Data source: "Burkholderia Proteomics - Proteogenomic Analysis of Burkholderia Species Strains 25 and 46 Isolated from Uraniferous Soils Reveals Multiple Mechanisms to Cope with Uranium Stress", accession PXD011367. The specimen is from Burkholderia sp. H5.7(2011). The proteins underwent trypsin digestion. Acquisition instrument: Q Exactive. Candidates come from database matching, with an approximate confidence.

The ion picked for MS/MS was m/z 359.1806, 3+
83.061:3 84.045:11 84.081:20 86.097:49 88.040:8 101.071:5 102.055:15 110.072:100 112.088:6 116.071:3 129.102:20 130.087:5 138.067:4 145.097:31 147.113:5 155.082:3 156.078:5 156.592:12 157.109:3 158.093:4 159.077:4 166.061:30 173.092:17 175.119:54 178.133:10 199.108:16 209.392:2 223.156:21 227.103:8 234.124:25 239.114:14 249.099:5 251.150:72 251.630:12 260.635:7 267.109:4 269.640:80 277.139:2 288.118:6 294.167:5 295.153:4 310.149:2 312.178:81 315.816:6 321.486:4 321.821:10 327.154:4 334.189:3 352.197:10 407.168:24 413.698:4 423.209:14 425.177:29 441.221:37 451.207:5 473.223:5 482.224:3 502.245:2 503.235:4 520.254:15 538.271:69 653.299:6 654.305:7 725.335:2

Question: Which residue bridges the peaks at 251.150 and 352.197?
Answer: It works out to 101.047, which fits threonine (T) (residue mass 101.048).

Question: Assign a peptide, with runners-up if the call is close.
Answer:
1) LHTADPEHR	99%

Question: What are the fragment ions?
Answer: 84.045 (imm E-H2O) | 86.097 (imm L/I) | 88.040 (imm D) | 102.055 (imm E) | 110.072 (imm H) | 112.088 (imm R-NH3) | 145.097 (TA-CO internal) | 155.082 (TA-H2O internal) | 156.592 (y2++) | 157.109 (y1-H2O) | 158.093 (y1-NH3) | 173.092 (TA internal) | 175.119 (y1) | 199.108 (PE-CO internal) | 223.156 (a2) | 227.103 (PE internal) | 239.114 (HT internal) | 249.099 (EH-H2O internal) | 251.150 (b2) | 260.635 (y4-H2O++) | 267.109 (EH internal) | 269.640 (y4++) | 288.118 (TAD internal) | 294.167 (y2-H2O) | 295.153 (y2-NH3) | 310.149 (HTA internal) | 312.178 (y2) | 321.486 (y8+++) | 327.154 (y5++) | 334.189 (b3-H2O) | 352.197 (b3) | 423.209 (y3-H2O) | 425.177 (HTAD internal) | 441.221 (y3) | 451.207 (b8++) | 520.254 (b5-H2O) | 538.271 (precursor++) | 653.299 (y5)